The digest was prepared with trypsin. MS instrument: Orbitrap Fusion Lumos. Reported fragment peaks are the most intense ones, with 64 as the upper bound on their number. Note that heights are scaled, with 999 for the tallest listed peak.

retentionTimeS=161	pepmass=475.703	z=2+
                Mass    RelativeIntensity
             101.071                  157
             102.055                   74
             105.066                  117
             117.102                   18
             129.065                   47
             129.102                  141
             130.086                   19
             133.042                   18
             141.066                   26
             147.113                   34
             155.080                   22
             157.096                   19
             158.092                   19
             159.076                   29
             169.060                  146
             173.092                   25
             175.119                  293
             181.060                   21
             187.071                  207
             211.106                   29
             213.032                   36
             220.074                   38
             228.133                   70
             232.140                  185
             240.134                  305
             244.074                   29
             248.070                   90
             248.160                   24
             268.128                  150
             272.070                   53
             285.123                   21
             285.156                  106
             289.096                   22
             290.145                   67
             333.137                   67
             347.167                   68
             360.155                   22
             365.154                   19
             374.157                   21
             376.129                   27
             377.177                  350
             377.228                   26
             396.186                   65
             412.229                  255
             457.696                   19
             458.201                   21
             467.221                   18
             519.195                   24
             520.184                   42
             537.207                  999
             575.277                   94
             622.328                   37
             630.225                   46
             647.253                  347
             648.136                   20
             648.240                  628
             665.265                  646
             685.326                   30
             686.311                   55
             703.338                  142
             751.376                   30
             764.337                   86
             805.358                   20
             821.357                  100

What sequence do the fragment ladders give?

The precursor's neutral mass is 949.391 Da, given m/z 475.703 and charge 2+.

y ladder from the C-terminus, baseline water + proton = 19.018:
y1 175.119: +156.101 = R
y2 290.145: +115.026 = D
y3 377.177: +87.032 = S
y4 537.207: +160.030 = C(+57.02)
y5 665.265: +128.058 = Q
y6 764.337: +99.072 = V
y7 821.357: +57.020 = G
Step from the last y ion to MH+: 129.04 = E

Answer: the peptide is EGVQC(cam)SDR, with calculated mass 949.392 Da.

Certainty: 99%
Fragment annotation: 101.071: immonium Q, 102.055: a1, 129.102: int GV-CO, 133.042: immonium C(cam), 157.096: int GV, 158.092: y1-NH3, 159.076: a2, 169.060: b2-H2O, 175.119: y1, 187.071: b2, 220.074: int C(cam)S-CO, 228.133: int VQ, 248.070: int C(cam)S, 268.128: b3-H2O, 285.156: int GVQ, 289.096: int QC(cam), 290.145: y2, 333.137: y5²⁺, 374.157: y6-NH3²⁺, 376.129: int QC(cam)S, 377.177: y3, 396.186: b4-H2O, 519.195: y4-H2O, 520.184: y4-NH3, 537.207: y4, 647.253: y5-H2O, 648.240: y5-NH3, 665.265: y5, 764.337: y6, 821.357: y7